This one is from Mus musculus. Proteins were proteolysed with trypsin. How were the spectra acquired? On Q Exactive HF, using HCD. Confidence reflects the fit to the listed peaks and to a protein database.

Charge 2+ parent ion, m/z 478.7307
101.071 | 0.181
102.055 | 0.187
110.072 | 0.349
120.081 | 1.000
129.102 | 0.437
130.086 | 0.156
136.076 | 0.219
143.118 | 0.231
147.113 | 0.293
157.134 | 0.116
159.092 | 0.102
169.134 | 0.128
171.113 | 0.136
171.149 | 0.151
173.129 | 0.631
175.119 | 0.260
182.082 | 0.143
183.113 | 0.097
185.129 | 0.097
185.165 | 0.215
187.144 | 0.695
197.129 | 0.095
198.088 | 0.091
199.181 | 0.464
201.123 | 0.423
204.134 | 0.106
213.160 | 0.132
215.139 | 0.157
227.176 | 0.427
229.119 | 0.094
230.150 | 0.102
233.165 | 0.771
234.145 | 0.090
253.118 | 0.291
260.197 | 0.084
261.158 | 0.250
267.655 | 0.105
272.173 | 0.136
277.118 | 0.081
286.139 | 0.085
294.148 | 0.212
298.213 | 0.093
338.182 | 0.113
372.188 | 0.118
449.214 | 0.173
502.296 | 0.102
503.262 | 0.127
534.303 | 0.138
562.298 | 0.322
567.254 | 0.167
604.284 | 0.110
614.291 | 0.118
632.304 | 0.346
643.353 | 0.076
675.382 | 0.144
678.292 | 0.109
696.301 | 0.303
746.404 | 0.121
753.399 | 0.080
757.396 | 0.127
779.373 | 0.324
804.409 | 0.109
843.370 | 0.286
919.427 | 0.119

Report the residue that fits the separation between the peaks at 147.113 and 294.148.
A difference of 147.035 is observed; it matches methionine (M) with oxidation, residue mass 147.035.

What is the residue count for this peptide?
7 residues in total.

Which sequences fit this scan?
IFESWM[Oxidation]K
Confidence in the match: 99%

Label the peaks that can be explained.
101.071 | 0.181 ?
102.055 | 0.187 immonium E
110.072 | 0.349 ?
120.081 | 1.000 immonium F
129.102 | 0.437 y1-H2O
130.086 | 0.156 y1-NH3
136.076 | 0.219 ?
143.118 | 0.231 ?
147.113 | 0.293 y1
157.134 | 0.116 ?
159.092 | 0.102 immonium W
169.134 | 0.128 ?
171.113 | 0.136 ?
171.149 | 0.151 ?
173.129 | 0.631 ?
175.119 | 0.260 ?
182.082 | 0.143 ?
183.113 | 0.097 ?
185.129 | 0.097 ?
185.165 | 0.215 ?
187.144 | 0.695 ?
197.129 | 0.095 ?
198.088 | 0.091 ?
199.181 | 0.464 ?
201.123 | 0.423 ?
204.134 | 0.106 ?
213.160 | 0.132 ?
215.139 | 0.157 ?
227.176 | 0.427 ?
229.119 | 0.094 ?
230.150 | 0.102 y2-CH4SO
233.165 | 0.771 a2
234.145 | 0.090 ?
253.118 | 0.291 ?
260.197 | 0.084 ?
261.158 | 0.250 b2
267.655 | 0.105 ?
272.173 | 0.136 ?
277.118 | 0.081 y2-NH3
286.139 | 0.085 ?
294.148 | 0.212 y2
298.213 | 0.093 ?
338.182 | 0.113 ?
372.188 | 0.118 b3-H2O
449.214 | 0.173 ?
502.296 | 0.102 ?
503.262 | 0.127 y4-CH4SO
534.303 | 0.138 ?
562.298 | 0.322 ?
567.254 | 0.167 y4
604.284 | 0.110 ?
614.291 | 0.118 ?
632.304 | 0.346 y5-CH4SO
643.353 | 0.076 ?
675.382 | 0.144 ?
678.292 | 0.109 y5-H2O
696.301 | 0.303 y5
746.404 | 0.121 ?
753.399 | 0.080 ?
757.396 | 0.127 ?
779.373 | 0.324 y6-CH4SO
804.409 | 0.109 ?
843.370 | 0.286 y6
919.427 | 0.119 ?